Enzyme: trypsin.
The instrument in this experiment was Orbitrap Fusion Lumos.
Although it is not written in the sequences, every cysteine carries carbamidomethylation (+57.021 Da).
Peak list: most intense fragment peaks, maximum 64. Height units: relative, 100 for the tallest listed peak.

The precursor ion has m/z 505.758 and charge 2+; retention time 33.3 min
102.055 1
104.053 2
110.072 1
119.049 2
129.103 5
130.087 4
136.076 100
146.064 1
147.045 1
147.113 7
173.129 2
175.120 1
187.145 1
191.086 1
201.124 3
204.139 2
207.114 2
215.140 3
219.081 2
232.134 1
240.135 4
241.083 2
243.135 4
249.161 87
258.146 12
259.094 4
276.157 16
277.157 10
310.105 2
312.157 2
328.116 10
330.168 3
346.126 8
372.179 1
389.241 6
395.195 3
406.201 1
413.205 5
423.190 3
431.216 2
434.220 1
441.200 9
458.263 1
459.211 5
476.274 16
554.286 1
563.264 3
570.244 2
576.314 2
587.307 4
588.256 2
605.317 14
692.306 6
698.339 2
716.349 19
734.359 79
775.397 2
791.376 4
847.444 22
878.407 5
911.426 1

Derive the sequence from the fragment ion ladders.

The 2+ precursor at m/z 505.758 corresponds to a neutral mass of 1009.501 Da.

y fragments, read from the C-terminus, starting with one water and one proton (19.018):
y1 147.113: +128.095 = K
y2 276.157: +129.044 = E
y3 389.241: +113.084 = L/I
y4 476.274: +87.033 = S
y5 605.317: +129.043 = E
y6 734.359: +129.042 = E
y7 847.444: +113.085 = L/I
Beyond the last y ion, up to the whole peptide (MH+): 163.06 = Y

b ions: N-terminus first, starting mass one proton (1.007):
b2 277.157: +276.150 = tentatively L/I + Y, order unknown
b3 406.201: +129.044 = E

The peptide comes out as YIEESIEK, calculated mass 1009.497 Da. The masses do not tell L from I, so that choice is not read from the ladders.

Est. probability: 0.99
Fragment ions:
- 147.113: y1 +K
- 276.157: y2 +E
- 389.241: y3 +I
- 476.274: y4 +S
- 605.317: y5 +E
- 734.359: y6 +E
- 847.444: y7 +I
- 277.157: b2 +YI
- 406.201: b3 +E
- 129.103: y1-H2O
- 130.087: y1-NH3
- 258.146: y2-H2O
- 458.263: y4-H2O
- 587.307: y5-H2O
- 716.349: y6-H2O
- 249.161: a2
- 173.129: internal SI-CO
- 201.124: internal SI
- 215.140: internal IE-CO
- 241.083: internal EE-H2O
- 243.135: internal IE
- 259.094: internal EE
- 312.157: internal ESI-H2O
- 328.116: internal EES-H2O
- 330.168: internal ESI
- 346.126: internal EES
- 372.179: internal IEE
- 459.211: internal IEES
- 102.055: immonium E
- 136.076: immonium Y